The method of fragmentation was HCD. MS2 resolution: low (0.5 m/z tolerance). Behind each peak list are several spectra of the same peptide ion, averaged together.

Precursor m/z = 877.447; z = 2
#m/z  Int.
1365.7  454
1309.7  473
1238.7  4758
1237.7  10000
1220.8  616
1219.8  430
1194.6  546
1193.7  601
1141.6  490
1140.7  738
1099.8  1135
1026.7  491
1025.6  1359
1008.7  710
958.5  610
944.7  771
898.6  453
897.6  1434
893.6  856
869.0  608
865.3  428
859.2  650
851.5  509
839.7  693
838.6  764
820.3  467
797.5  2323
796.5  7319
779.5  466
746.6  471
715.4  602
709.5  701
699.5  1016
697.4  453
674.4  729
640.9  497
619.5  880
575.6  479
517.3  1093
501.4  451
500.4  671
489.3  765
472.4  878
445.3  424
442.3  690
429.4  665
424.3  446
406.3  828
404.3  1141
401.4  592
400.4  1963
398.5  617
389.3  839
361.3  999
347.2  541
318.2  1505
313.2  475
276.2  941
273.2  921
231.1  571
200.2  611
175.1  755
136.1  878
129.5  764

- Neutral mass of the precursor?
  1752.879 Da; that is (m/z − 1.00728) times 2.

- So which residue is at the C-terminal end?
  Arginine, symbol R.

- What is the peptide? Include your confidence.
  IGFAQPDQTPPTTPAGR (0.99)

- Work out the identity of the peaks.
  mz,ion
175.1,y1
318.2,b3
361.3,a4
389.3,b4
400.4,y4
401.4,y4 iso1
489.3,a5
500.4,b5-NH3
501.4,y5
517.3,b5
619.5,y12²⁺
699.5,y7
779.5,y8-NH3
796.5,y8
797.5,y8 iso1
897.6,y9
898.6,y9 iso1
958.5,b9
1008.7,y10-NH3
1025.6,y10
1026.7,y10 iso1
1140.7,y11
1141.6,y11 iso1
1219.8,y12-H2O
1220.8,y12-NH3
1237.7,y12
1238.7,y12 iso1
1365.7,y13